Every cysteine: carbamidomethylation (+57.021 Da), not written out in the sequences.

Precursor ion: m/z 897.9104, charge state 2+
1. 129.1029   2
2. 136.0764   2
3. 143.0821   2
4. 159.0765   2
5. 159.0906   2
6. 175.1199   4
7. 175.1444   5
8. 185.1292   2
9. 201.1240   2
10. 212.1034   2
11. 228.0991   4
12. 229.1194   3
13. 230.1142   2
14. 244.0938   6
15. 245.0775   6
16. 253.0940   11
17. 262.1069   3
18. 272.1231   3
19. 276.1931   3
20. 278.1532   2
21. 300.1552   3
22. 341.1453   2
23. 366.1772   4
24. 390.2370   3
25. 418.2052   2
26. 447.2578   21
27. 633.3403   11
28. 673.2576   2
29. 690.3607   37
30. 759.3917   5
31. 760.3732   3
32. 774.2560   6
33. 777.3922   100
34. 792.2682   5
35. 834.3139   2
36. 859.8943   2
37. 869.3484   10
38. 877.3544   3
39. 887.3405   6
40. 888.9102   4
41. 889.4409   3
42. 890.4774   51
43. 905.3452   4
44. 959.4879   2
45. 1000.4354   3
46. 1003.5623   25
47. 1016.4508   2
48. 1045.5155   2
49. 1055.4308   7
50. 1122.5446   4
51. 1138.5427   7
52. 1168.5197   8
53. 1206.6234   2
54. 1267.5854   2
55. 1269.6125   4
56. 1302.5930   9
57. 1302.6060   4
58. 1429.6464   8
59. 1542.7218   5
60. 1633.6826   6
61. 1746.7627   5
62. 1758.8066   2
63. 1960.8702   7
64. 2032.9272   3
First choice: DHLCFYEAELVGEGR (prob. 90%)
Mods: only the fixed ones
Elemental formula: C78H115N21O26S
Calculated monoisotopic mass: 1793.8043 Da
Explained intensity: 12%
Bond coverage: 8 of 14
Protein match: DUF427 domain-containing protein (SRIMR7_05550, A0ABY3YW81)
Observed mass: 1793.806 Da
Residues the ladder does not order: D1-H2, E7-A8, E9-V11, G12-G14
Labelled peaks: 175.1199 = y1, 418.2052 = y4, 759.3917 = y7, 959.4879 = y9, 1122.5446 = y10, 1269.6125 = y11, 1429.6464 = y12, 1542.7218 = y13, 253.0940 = b2, 366.1772 = b3, 888.9102 = prec-H2O++, 136.0764 = Y immonium

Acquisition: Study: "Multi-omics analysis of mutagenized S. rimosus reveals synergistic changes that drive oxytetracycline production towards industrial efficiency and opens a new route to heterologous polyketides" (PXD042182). The origin of the sample is Streptomyces rimosus subsp. rimosus. Sample conditions: material: cells. Protease: trypsin. The mass spectrometer used for acquisition was Q Exactive HF. The software merged each recognised isotope cluster into one peak at charge 1.